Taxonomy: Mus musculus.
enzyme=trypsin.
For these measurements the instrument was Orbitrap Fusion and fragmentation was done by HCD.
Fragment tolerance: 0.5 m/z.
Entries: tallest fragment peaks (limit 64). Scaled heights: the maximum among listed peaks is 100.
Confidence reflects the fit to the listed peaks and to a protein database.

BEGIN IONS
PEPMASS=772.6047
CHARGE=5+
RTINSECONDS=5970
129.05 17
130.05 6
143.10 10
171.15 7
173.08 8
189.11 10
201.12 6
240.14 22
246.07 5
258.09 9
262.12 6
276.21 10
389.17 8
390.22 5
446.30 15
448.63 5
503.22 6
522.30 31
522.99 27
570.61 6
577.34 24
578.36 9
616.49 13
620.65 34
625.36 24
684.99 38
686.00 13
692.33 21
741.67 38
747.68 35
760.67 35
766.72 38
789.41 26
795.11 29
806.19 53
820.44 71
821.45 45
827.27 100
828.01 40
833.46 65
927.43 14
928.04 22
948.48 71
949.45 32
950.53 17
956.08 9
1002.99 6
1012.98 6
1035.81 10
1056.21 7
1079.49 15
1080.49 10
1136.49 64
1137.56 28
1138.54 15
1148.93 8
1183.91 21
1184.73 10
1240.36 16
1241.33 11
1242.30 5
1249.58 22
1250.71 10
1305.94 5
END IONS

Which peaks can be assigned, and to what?
y2-H2O at 258.09 | y2 at 276.21 | y3 at 389.17 | y4 at 446.30 | b8++ at 522.30 | y5 at 577.34 | y5 M+1 at 578.36 | b10++ at 620.65 | y13++ at 625.36 | b11++ at 684.99 | y6 at 692.33 | b12++ at 741.67 | b19+++ at 747.68 | b20+++ at 766.72 | b13++ at 806.19 | y8 at 820.44 | y8 M+1 at 821.45 | b22+++ at 833.46 | y10 at 948.48 | y10 M+1 at 949.45 | b17++ at 1035.81 | y11 at 1079.49 | y11 M+1 at 1080.49 | y12 at 1136.49 | y12 M+1 at 1137.56 | b22-H2O++ at 1240.36 | y13 at 1249.58 | y13 M+1 at 1250.71 | b23++ at 1305.94

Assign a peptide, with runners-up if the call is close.
RVERLELFPVELEKDSEGLGISIIGMGAGADMGLEK 0.99

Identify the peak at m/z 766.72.
The ion b20+++ accounts for m/z 766.72: the first 20 residues (RVERLELFPVELEKDSEGLG), charge 3+.

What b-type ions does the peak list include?
b8, b10, b11, b12, b13, b17, b19, b20, b22 and b23.

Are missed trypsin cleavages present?
Yes, 3: after R1, R4 and K14.